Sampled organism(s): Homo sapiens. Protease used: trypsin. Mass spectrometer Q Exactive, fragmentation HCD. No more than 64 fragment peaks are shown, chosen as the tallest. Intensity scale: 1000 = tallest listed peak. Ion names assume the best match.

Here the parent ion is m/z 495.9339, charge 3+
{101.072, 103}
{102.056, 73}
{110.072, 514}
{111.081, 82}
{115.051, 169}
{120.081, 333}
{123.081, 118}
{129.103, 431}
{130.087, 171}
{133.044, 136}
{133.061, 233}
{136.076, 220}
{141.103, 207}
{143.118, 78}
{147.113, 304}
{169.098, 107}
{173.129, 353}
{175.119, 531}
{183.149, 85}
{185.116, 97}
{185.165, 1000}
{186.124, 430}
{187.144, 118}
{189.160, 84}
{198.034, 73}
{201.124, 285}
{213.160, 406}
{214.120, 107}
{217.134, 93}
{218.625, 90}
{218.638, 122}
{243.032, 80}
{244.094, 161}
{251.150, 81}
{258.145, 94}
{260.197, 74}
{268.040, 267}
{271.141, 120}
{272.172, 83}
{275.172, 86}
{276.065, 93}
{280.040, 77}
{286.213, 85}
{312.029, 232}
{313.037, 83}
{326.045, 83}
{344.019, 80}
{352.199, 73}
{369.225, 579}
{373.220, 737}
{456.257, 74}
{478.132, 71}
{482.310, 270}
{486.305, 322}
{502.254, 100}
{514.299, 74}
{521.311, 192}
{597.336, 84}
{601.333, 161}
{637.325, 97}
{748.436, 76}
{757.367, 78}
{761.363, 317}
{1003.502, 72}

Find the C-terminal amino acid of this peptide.
Arginine (R).

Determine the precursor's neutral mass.
Using (m/z − 1.00728) × 3, the mass is 1484.780 Da.

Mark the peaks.
133.044 -> imm C(cam), 175.119 -> y1, 185.165 -> a2, 213.160 -> b2, 271.141 -> int VGN, 373.220 -> y3, 486.305 -> y4, 502.254 -> y7++, 601.333 -> y5, 637.325 -> y10++, 761.363 -> y6, 1003.502 -> y7

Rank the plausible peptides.
VLVGNK[GG]C[Carbamidomethyl]DLPTR (confidence 0.99)